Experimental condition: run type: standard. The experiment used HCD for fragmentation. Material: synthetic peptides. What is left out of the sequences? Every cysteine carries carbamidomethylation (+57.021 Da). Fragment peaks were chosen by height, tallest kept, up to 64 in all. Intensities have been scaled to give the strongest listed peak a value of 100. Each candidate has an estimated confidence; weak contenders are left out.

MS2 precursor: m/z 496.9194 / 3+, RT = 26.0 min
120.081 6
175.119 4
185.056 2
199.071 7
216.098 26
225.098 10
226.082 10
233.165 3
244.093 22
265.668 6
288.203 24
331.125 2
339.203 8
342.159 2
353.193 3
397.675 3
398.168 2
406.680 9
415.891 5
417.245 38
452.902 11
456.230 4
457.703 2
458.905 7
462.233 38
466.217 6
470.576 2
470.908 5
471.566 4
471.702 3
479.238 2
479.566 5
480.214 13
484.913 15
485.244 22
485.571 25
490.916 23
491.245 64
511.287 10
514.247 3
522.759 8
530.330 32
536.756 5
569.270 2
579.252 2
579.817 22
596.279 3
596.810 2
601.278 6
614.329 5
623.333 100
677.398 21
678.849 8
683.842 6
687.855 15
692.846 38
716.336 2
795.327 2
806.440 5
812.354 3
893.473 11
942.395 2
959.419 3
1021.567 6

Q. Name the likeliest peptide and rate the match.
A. NESHKSEFIELR (firm)

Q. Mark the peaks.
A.
175.12  y1+
288.20  y2+
417.25  y3+
530.33  y4+
265.67  y4++
677.40  y5+
339.20  y5++
806.44  y6+
893.47  y7+
1021.57  y8+
511.29  y8++
579.82  y9++
623.33  y10++
415.89  y10+++
687.86  y11++
458.91  y11+++
244.09  b2+
331.13  b3+
596.28  b5+
342.16  b6++
812.35  b7+
406.68  b7++
959.42  b8+
480.21  b8++
536.76  b9++
601.28  b10++
614.33  y10-H2O++
678.85  y11-H2O++
226.08  b2-H2O+
579.25  b5-NH3+
795.33  b7-NH3+
397.68  b7-H2O++
398.17  b7-NH3++
942.40  b8-NH3+
471.70  b8-NH3++
216.10  a2+
490.92  p-H2O+++
491.25  p-NH3+++
225.10  internal SH
353.19  internal SHK
120.08  Imm-F